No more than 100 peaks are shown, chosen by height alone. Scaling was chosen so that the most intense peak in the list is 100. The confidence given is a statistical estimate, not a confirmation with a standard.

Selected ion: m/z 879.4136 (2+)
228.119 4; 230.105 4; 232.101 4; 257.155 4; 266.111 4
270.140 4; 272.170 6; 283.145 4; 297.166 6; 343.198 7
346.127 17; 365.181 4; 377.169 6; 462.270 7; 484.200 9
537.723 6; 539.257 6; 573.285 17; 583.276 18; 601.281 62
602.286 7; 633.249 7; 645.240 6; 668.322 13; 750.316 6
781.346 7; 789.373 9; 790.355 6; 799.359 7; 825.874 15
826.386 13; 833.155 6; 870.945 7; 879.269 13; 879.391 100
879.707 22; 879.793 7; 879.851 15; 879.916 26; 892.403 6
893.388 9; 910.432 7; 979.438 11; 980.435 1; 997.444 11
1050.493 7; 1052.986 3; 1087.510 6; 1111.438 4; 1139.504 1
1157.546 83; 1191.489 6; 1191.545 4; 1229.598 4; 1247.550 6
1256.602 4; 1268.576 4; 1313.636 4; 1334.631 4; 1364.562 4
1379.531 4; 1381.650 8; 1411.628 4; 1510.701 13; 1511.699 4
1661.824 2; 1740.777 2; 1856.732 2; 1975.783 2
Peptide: TEDVGVPNNNVELESAA (fairly high, 90%)
Modified residues: none
Calculated monoisotopic mass: 1756.8115 Da
Observed mass: 1756.813 Da
Identified fragments: y11 at 1157.546 | b6 at 601.281 | b6-H2O at 583.276 | b3 at 346.127 | a6 at 573.285 | b14 at 1510.701 | b5-H2O at 484.200 | b13 at 1381.650 | b6 13C at 602.286 | PNNNV internal at 539.257 | y4 at 377.169 | y12 at 1256.602 | b12 at 1268.576 | y13 at 1313.636 | b14 13C at 1511.699

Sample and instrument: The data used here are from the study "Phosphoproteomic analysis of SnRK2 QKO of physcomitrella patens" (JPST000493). Phosphopeptide analysis by LC-MS/MS on a TripleTOF 5600; identification with Mascot and label-free quantification with Skyline. Recorded for this sample: organism: Physcomitrella patens. Proteins were cut into peptides with trypsin. The measurements were made on TripleTOF 5600.